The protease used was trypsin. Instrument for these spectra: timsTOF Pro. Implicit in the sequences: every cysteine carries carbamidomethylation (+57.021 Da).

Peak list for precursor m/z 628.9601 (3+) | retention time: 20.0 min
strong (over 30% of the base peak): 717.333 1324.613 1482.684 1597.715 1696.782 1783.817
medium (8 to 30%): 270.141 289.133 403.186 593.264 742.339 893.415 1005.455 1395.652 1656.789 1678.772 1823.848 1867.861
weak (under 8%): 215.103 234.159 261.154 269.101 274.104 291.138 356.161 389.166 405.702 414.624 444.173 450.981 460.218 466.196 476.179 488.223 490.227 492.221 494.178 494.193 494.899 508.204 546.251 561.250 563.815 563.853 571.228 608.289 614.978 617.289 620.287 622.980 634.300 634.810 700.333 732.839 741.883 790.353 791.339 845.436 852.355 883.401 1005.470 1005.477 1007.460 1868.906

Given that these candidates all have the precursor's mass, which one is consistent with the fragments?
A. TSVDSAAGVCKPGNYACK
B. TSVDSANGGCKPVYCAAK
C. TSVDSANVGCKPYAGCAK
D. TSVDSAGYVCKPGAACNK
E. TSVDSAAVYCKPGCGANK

Choice D (TSVDSAGYVCKPGAACNK).

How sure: 0.99
Interpreted peaks: y2 (261.15); y4 (492.22); y6 (620.29); y7 (717.33); y8 (845.44); y9 (1005.46); y11^2+ (634.30); y12 (1324.61); y13 (1395.65); y14 (1482.68); y15 (1597.72); y16 (1696.78); y17 (1783.82); b4 (403.19); b6 (561.25); b15^2+ (732.84); y15-18^2+ (790.35); y16-18 (1678.77); y17-18^2+ (883.40); b3-18 (270.14); VD internal (215.10); DSA internal (274.10); CK internal (289.13); SVDS internal (389.17); PGAACN internal (571.23)